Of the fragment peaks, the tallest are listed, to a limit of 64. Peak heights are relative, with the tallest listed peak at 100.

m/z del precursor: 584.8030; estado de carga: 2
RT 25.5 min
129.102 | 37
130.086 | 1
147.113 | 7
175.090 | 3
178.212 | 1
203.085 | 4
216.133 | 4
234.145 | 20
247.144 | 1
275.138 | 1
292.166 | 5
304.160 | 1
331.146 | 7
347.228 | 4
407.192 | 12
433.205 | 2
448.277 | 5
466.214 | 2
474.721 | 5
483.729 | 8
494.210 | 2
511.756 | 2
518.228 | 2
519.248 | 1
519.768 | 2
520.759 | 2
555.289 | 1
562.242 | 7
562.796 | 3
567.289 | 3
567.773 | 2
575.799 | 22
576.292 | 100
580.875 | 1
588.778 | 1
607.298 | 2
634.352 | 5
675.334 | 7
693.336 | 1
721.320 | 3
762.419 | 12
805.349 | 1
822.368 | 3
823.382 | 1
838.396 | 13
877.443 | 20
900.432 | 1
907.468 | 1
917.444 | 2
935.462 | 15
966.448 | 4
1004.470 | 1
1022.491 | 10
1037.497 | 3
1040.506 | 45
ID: KYDQWTISK
Confidence: 99%
Lower-ranked matches: -
Calculated mass: 1167.5924 Da; Error: -0.8 ppm; Order not shown by the fragments: none
Matched peaks:
129.102 → y1-H2O
130.086 → y1-NH3
147.113 → y1
216.133 → y2-H2O
234.145 → y2
275.138 → b2-NH3
292.166 → b2
347.228 → y3
407.192 → b3
448.277 → y4
511.756 → b8^2
518.228 → b4-NH3
520.759 → y8^2
575.799 → precursor-H2O^2
576.292 → precursor-NH3^2
634.352 → y5
693.336 → a5
721.320 → b5
762.419 → y6
805.349 → b6-NH3
822.368 → b6
877.443 → y7
907.468 → a7
917.444 → b7-H2O
935.462 → b7
1004.470 → b8-H2O
1022.491 → b8
1040.506 → y8
Probable co-eluting peptide: MAQYLEEER, 2+, precursor 584.77. Ions: b2 203.085, y2 304.160, b3 331.146, y3 433.205, b4 494.210, y5 675.334, y6 838.396, y7 966.448, y8 1037.497

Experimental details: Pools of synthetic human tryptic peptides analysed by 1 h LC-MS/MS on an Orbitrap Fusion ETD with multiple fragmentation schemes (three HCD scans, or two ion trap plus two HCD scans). Sample conditions: run type: standard. Fragmentation | HCD. Sample: chemically synthesised peptides.